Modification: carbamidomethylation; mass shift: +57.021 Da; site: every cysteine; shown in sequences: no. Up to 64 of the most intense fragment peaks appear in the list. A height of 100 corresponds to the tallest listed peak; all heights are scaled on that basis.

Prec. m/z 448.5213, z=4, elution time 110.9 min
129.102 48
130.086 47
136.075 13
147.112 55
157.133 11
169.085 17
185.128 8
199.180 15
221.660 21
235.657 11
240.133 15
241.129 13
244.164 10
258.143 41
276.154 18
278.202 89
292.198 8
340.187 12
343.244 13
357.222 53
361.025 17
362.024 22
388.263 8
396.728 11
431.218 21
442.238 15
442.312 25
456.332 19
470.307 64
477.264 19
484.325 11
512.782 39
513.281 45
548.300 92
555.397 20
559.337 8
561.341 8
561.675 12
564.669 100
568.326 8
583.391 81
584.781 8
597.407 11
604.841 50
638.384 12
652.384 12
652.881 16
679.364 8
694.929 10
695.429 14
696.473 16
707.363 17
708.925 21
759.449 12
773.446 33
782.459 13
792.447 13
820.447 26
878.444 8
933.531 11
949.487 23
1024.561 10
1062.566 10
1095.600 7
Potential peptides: {"VTRIILAAFRNFLEK": "99%"}
Modifications: none
Theoretical neutral mass: 1790.0567 Da
Precursor mass error: -0.3 ppm
Source protein: V-type proton ATPase subunit H (Atp6v1h, Q8BVE3)
Residues: 281-295
Protein's organism: Mus musculus
Observed mass: 1790.056 Da
What each peak is: y(14)+++ 564.67; y(9)++ 548.30; b(5) 583.39; b(4) 470.31; y(1) 147.11; b(3) 357.22; y(10)++ 604.84; y(1)-H2O 129.10; y(1)-NH3 130.09; y(8)++ iso1 513.28; y(2)-H2O 258.14; y(8)++ 512.78; a(4) 442.31; y(12)-H2O++ 708.93; a(5) 555.40; y(7)++ 477.26; y(2) 276.15; y(11)-H2O++ iso1 652.88; b(6) 696.47; y(11)-H2O++ 652.38; int TRII 484.33; int LA-CO 157.13; b(4)++ 235.66; y(8) 1024.56; b(5)++ 292.20; int LA 185.13; y(9) 1095.60

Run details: Species: Mus musculus. Conditions of this sample: material: retina; genotype: Pde6b rd10 homozygous; health: retinitis pigmentosa model; time: postnatal day 38; setting: dark rearing to postnatal day 28, then cyclic light rearing for 9 days; sex: male. Proteins were proteolysed with trypsin. Instrument used: Q Exactive. Fragmentation used: HCD.